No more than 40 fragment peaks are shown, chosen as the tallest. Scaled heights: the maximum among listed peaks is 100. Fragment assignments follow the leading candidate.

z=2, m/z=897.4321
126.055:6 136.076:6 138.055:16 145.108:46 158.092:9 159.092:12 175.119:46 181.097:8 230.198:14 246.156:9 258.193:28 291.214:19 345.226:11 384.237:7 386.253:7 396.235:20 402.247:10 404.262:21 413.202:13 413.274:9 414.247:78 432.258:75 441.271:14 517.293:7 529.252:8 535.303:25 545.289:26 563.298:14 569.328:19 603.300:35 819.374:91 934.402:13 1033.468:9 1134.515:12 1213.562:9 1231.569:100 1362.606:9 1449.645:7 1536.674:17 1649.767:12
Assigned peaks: y1 +R at 175.119; y2 +A at 246.156; y5 +GNW at 603.300; y7 +SE at 819.374; y8 +D at 934.402; y9 +V at 1033.468; y10 +T at 1134.515; y11 +P at 1231.569; y13 +SM at 1449.645; y14 +S at 1536.674; b1 +[+144.1021]-L at 258.193; b2 +S at 345.226; b3 +S at 432.258; b4 +M at 563.298; y1-NH3 at 158.092; y4-NH3 at 529.252; y11-H2O at 1213.562; b3-H2O at 414.247; b4-H2O at 545.289; a1 at 230.198; a3 at 404.262; a4 at 535.303; int PTVD at 413.202; Imm-W at 159.092; intact tag at 145.108
Top hit: [+144.1021]-LSSMPTVDSEGNWAR (0.99)
Bond coverage: 11 of 14 | Protein: Dynein, axonemal, heavy chain 10 (Dnah10, D3YYQ8) | Position in protein: 2489-2503 | Taxon: Mus musculus | Residues whose order the peaks leave open: S9-E10, G11-W13

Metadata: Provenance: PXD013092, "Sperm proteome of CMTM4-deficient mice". Material from Mus musculus was analysed. Recorded for this sample: material: sperm; itraq mix: Cmtm4 knockout and wild type. Proteins were subjected to digestion with trypsin. The experiment used Q Exactive as its mass spectrometer.